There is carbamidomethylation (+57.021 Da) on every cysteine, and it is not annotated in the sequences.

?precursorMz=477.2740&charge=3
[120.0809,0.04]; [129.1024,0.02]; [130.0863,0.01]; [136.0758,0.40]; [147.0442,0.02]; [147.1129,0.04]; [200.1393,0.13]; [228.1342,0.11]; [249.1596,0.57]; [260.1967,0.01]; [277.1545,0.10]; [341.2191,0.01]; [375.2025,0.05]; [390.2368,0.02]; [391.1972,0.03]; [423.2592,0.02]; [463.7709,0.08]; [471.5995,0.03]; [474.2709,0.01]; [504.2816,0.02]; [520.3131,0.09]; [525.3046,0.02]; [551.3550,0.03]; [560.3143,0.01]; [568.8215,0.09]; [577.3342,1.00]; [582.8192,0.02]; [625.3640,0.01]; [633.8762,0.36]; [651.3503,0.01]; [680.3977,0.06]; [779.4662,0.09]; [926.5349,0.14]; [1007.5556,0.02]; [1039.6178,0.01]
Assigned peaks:
y1	147.1129
y2	260.1967
y3	423.2592
y4	551.3550
y5	680.3977
y6	779.4662
y6++	390.2368
y7	926.5349
y7++	463.7709
y8	1039.6178
y8++	520.3131
y9++	577.3342
y10++	633.8762
b2	277.1545
b3	391.1972
b4	504.2816
b5	651.3503
b8	1007.5556
y1-H2O	129.1024
y1-NH3	130.0863
y9-NH3++	568.8215
y10-NH3++	625.3640
a2	249.1596
precursor-NH3+++	471.5995
int. IN-CO	200.1393
int. IN	228.1342
int. INL	341.2191
int. NLF	375.2025
int. NLFV	474.2709
immonium F	120.0809
immonium Y	136.0758
Proposed sequence: YINLFVEKYLK
Confidence in the match: almost certain, 99%
Also possible: none in contention
Formula: C71H108N14O17; Bond coverage: 10 of 10; Stretches of unproven order: none

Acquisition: Peptides were fragmented with HCD. The peptides are synthetic standards.